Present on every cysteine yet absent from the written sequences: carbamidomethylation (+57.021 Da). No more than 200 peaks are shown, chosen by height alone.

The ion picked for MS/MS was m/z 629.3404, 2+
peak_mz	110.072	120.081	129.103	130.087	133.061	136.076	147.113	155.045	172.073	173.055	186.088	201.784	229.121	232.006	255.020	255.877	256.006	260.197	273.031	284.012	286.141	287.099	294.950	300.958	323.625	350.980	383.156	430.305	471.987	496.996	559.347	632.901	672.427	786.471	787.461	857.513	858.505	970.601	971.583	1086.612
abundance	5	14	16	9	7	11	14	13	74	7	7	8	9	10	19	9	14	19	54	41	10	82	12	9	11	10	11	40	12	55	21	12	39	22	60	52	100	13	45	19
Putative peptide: NGDLAN(+0.98)IEGILK (very high)
Mods: deamidation on N6; Formula: C54H92N14O20; Calculated monoisotopic mass: 1256.6612 Da; Error: +4.0 ppm; From protein: Nuclear receptor subfamily 1 group D member 2 (NR1D2, Q14995); Stretches of unproven order: N1-G2, G9-I10
Annotation: 129.103 = y1-H2O | 130.087 = y1-NH3 | 147.113 = y1 | 155.045 = b2-NH3 | 172.073 = b2 | 173.055 = int. GD | 229.121 = int. DL | 260.197 = y2 | 286.141 = int. GDL | 287.099 = b3 | 383.156 = b4-NH3 | 430.305 = y4 | 559.347 = y5 | 672.427 = y6 | 787.461 = y7 | 858.505 = y8 | 971.583 = y9 | 1086.612 = y10

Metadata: The sample was prepared from Homo sapiens. The protease used was trypsin. Fragmentation used: HCD.